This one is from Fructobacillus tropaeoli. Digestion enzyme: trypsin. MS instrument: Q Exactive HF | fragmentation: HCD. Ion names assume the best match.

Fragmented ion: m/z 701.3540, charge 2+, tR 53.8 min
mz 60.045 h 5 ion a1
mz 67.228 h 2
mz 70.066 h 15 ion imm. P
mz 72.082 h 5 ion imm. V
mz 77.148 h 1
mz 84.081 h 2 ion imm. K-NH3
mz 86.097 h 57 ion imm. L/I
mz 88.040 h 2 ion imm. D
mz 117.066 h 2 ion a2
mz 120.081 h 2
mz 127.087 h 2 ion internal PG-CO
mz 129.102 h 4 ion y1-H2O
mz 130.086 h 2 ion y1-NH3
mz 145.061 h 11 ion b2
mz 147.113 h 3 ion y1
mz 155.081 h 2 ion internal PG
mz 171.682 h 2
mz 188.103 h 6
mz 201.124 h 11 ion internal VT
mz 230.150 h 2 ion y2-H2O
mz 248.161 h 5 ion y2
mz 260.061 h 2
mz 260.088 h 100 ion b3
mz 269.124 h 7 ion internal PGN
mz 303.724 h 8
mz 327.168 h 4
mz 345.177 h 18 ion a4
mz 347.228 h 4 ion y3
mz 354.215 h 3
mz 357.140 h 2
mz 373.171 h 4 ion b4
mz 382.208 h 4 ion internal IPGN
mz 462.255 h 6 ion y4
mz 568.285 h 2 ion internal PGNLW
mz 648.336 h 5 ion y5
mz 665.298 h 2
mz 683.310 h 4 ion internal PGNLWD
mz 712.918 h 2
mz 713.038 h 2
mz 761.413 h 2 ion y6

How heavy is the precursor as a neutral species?
It comes to 1400.693 Da, via (m/z − 1.00728) × 2.

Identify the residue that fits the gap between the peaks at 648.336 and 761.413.
The gap amounts to 113.077; the matching residue is leucine or isoleucine (L/I) at residue mass 113.084.

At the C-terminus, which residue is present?
Lysine (K).

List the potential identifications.
SGDIPGNLWDVTK (0.99)

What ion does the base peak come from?
mz=260.088; ion=b3; description=the first 3 residues (SGD), charge 1+

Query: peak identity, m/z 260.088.
At m/z 260.088 the ion is b3, which denotes the first 3 residues (SGD), charge 1+.

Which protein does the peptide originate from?
HD superfamily (YhaM) (R53137_KAKDMLNK_00578, A0ABN9YP78), residues 43 to 55; the same sequence is also encoded elsewhere (other genes: 1).